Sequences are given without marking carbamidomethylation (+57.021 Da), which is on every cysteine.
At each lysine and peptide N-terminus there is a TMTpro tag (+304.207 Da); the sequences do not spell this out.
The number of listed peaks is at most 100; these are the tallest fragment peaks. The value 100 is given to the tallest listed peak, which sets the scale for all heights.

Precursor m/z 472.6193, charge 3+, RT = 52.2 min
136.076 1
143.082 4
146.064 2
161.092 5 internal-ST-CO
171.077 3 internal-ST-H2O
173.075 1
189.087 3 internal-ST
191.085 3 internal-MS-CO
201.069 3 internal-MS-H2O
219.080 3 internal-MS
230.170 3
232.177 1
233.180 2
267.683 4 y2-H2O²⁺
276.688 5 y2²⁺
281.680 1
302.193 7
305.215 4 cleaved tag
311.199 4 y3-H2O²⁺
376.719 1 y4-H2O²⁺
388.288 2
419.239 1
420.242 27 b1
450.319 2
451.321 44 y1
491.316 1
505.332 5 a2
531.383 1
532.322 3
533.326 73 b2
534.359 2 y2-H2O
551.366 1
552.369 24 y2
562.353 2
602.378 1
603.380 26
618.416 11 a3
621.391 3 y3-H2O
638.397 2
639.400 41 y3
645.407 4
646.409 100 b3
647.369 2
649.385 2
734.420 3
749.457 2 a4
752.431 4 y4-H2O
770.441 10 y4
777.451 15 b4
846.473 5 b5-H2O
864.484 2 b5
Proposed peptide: DLLMSTK (almost certain, 99%)
Calculated monoisotopic mass: 1414.8351 Da | Mass error: +0.7 ppm | From protein: Neurobeachin (Nbea, Q9EPN1) | Precursor neutral mass: 1414.836 Da | Order not fixed by the main ion series: none

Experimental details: Sample source (organism): Mus musculus. Sample conditions: extract: streptavidin-enriched biotinylated proteins; fraction: fraction 7. Proteins were proteolysed with trypsin. Tandem mass spectra were obtained by HCD.